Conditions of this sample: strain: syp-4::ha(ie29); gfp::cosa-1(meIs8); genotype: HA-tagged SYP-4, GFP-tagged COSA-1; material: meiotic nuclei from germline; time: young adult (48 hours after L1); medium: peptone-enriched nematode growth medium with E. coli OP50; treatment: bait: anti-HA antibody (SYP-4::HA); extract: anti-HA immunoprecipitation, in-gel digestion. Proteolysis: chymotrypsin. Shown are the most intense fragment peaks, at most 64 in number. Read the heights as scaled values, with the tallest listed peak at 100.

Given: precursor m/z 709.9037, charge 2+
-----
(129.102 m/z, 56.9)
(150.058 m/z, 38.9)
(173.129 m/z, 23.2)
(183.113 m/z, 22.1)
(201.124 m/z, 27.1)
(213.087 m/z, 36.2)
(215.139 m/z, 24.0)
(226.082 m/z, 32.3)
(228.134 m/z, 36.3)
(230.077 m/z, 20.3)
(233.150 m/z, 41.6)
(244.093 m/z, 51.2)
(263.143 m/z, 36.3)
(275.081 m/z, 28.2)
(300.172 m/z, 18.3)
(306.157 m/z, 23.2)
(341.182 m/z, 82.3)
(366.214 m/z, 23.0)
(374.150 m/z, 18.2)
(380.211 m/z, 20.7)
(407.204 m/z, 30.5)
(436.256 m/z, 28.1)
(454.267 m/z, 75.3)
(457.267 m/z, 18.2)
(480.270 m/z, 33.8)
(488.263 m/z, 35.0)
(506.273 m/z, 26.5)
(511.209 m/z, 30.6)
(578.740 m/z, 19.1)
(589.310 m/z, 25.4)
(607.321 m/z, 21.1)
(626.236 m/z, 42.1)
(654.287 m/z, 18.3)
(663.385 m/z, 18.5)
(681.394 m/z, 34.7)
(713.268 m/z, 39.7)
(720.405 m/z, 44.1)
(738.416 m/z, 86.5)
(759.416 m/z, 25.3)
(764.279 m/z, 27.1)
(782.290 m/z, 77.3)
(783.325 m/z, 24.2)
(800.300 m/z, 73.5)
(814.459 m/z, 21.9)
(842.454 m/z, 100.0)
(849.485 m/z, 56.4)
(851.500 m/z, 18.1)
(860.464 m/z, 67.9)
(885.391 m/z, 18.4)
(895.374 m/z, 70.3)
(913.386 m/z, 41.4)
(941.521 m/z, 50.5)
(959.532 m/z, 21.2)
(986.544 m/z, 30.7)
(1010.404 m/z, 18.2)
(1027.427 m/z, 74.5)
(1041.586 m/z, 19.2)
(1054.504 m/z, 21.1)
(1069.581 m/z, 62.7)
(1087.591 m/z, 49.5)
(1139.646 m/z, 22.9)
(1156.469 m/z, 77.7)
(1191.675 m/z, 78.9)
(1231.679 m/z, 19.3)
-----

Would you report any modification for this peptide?
None.

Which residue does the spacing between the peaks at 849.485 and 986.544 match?
A residue mass of 137.059, that of histidine (H), matches the observed gap of 137.059.

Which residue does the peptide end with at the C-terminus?
L/I, leucine or isoleucine.

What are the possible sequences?
AGVPDKIPAHTVTL
Reliability: 99%

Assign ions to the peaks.
215.139 y2-H2O, 228.134 b3, 233.150 y2, 306.157 internal PAH, 341.182 internal PDK, 407.204 internal PAHT, 454.267 internal PDKI, 506.273 internal PAHTV, 607.321 internal PAHTVT, 663.385 b7-H2O, 681.394 b7, 720.405 y7-H2O, 738.416 y7, 849.485 b9, 851.500 y8, 986.544 b10, 1069.581 b11-H2O, 1087.591 b11, 1191.675 y11

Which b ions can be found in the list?
b3, b7, b9, b10 and b11.

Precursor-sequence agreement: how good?
Compared with the calculated m/z (709.9037), the error amounts to 0.0 ppm.

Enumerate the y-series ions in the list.
y2, y7, y8 and y11.